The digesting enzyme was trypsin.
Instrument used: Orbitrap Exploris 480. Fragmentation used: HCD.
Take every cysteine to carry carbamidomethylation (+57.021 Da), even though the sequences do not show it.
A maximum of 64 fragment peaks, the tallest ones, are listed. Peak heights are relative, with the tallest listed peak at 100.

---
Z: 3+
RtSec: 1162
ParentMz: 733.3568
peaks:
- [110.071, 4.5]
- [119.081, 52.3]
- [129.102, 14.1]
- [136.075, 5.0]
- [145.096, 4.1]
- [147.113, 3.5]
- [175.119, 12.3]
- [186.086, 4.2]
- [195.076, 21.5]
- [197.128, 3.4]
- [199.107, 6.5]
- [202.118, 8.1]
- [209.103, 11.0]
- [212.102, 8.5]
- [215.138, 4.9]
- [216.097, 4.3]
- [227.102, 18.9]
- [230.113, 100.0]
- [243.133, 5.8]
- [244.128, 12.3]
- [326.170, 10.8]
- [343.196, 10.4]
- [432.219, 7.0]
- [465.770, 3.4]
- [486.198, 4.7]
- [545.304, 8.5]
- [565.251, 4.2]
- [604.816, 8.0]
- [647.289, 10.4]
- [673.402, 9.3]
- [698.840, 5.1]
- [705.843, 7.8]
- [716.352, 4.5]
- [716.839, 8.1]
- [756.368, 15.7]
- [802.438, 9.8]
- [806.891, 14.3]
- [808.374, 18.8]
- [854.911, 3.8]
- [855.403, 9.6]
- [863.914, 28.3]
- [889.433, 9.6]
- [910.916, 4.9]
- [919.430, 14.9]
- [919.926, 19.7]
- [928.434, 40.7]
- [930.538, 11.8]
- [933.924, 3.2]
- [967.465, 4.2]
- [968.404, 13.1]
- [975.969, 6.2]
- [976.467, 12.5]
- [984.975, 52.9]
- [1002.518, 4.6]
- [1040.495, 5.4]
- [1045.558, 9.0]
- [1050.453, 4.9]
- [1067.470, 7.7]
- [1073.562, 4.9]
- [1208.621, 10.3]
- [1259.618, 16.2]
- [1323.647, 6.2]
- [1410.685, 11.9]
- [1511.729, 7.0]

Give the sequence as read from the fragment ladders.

The 3+ precursor ion, m/z 733.3568, has neutral mass 2197.049 Da.

Starting from water plus a proton (19.018), the y series reads from the C-terminus:
y1 175.119: +156.101 = R
y3 432.219: +257.100 = a gap that fits A + W, or C(+57.02) + P, or E + Q (order open)
y4 545.304: +113.085 = L/I
y5 673.402: +128.098 = K
y6 802.438: +129.036 = E
y7 930.538: +128.100 = K
y8 1045.558: +115.020 = D
y9 1208.621: +163.063 = Y
y10 1323.647: +115.026 = D
y11 1410.685: +87.038 = S
y12 1511.729: +101.044 = T
The gap from the last y ion to the whole peptide (MH+) is 686.33, which corresponds to a gap (residues unknown)

Reading from the N-terminal end, the b series starts at a proton (1.007):
b2 230.113: +229.106 = a gap that fits Q + T (order open)
b3 343.196: +113.083 = L/I

From b 343.196, y 1511.729 and the neutral mass: 344.14 = a gap (residues unknown)

These singly charged ions give only part of the sequence: [229.106 Da]L[344.14 Da]TSDYDKEKL[257.100 Da]R. I and L are not distinguished.

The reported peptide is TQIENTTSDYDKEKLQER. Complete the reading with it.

The gap of 229.106 is TQ, calculated 229.106.
The gap of 344.14 is ENT, calculated 344.133.
The gap of 257.100 is QE, calculated 257.101.
Calculated mass 2197.050 Da; observed 2197.049 Da.

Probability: 99%
Fragment assignments: 230.113 (b2), 984.975 (y16++), 928.434 (y15++), 863.914 (y14++), 919.926 (y15-NH3++), 756.368 (y12++), 919.430 (y15-H2O++), 806.891 (y13++), 976.467 (y16-NH3++), 244.128 (internal-DK), 175.119 (y1), 1410.685 (y11), 930.538 (y7), 326.170 (b3-NH3), 343.196 (b3), 1208.621 (y9), 802.438 (y6), 855.403 (y14-NH3++), 673.402 (y5), 1045.558 (y8), 212.102 (b2-H2O), 545.304 (y4), 202.118 (a2), 604.816 (y9++), 705.843 (y11++), 1511.729 (y12), 432.219 (y3), 975.969 (y16-H2O++), 1323.647 (y10), 243.133 (internal-IE), 1040.495 (y17-NH3++), 136.075 (imm. Y), 215.138 (internal-IE-CO), 216.097 (internal-NT), 854.911 (y14-H2O++), 465.770 (y7++)